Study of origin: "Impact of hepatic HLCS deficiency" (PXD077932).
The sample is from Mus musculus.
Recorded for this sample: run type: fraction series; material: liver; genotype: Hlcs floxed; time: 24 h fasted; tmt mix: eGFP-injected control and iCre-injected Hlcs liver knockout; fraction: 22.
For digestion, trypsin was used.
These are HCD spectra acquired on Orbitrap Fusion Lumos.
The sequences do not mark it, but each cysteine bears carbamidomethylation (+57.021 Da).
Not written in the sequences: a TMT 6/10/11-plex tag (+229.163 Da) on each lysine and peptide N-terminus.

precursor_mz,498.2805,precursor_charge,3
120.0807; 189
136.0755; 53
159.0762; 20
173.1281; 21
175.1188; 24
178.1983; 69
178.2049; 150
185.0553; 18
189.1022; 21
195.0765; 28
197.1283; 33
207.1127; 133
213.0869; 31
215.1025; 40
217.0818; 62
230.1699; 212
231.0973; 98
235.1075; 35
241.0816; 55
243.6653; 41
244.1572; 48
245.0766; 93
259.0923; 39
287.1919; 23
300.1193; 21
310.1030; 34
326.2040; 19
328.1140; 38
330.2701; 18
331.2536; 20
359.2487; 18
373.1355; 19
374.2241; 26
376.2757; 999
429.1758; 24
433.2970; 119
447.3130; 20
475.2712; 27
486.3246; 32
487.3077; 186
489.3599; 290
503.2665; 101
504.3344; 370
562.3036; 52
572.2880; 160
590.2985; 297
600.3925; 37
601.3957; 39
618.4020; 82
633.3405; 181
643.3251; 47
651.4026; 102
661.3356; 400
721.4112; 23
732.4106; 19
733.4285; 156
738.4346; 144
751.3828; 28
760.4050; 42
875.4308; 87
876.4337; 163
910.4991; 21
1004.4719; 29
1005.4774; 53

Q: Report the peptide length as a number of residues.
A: Number of residues: 10.

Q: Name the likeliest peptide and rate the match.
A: GSESAVDELK, confident, 99%

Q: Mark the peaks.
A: 159.0762 -> int SA; 215.1025 -> int VD; 217.0818 -> int SE; 230.1699 -> intact tag; 245.0766 -> int DE; 287.1919 -> b(1); 359.2487 -> y(1)-NH3; 374.2241 -> b(2); 376.2757 -> y(1); 475.2712 -> a(3); 489.3599 -> y(2); 503.2665 -> b(3); 562.3036 -> a(4); 572.2880 -> b(4)-H2O; 590.2985 -> b(4); 600.3925 -> y(3)-H2O; 618.4020 -> y(3); 633.3405 -> a(5); 643.3251 -> b(5)-H2O; 661.3356 -> b(5); 732.4106 -> a(6); 733.4285 -> y(4); 760.4050 -> b(6); 875.4308 -> b(7); 1004.4719 -> b(8)

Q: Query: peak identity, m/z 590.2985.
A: The signal at m/z 590.2985 is annotated b(4): the first 4 residues (GSES), charge 1+.

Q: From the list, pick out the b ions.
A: b1, b2, b3, b4, b5, b6, b7 and b8.

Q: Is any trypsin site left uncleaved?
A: No.